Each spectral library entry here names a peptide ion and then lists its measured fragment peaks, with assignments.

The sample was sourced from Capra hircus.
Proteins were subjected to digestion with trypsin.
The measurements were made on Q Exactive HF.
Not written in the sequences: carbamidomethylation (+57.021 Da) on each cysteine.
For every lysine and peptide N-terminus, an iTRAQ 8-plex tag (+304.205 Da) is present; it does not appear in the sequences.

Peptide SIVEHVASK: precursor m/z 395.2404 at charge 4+
102.055	2	imm E
102.081	2	?
110.071	47	imm H
129.102	2	?
130.086	3	?
138.609	5	?
139.086	2	?
141.092	2	?
145.100	2	?
147.110	5	?
149.117	2	?
152.607	5	?
153.108	100	?
156.077	2	?
159.104	2	?
173.128	2	?
173.622	3	?
175.119	2	?
186.150	1	?
188.149	2	?
190.152	5	?
192.159	2	?
196.132	2	?
201.124	3	?
201.183	12	?
203.184	14	?
205.190	7	?
209.140	8	?
219.193	6	?
221.104	4	?
221.195	5	?
223.201	3	?
230.164	2	?
237.134	5	?
239.113	1	?
249.099	6	?
267.109	10	?
284.159	1	?
290.162	2	?
295.105	1	?
305.207	3	?
320.169	1	?
348.168	4	?
362.229	2	?
364.243	2	a1
366.178	15	int(VEH)
374.230	16	?
392.241	16	b1
421.755	1	?
423.262	2	y5^2
426.747	1	b5-H2O^2
435.751	7	b5^2
451.321	4	y1
465.246	2	int(VEHV)
479.263	1	y6-NH3^2
487.313	3	b2-H2O
505.326	4	b2
538.354	5	y2
566.293	2	?
604.393	4	b3
609.382	13	y3
708.452	5	y4
715.423	2	b4-H2O
733.435	8	b4
Probability correct: 99%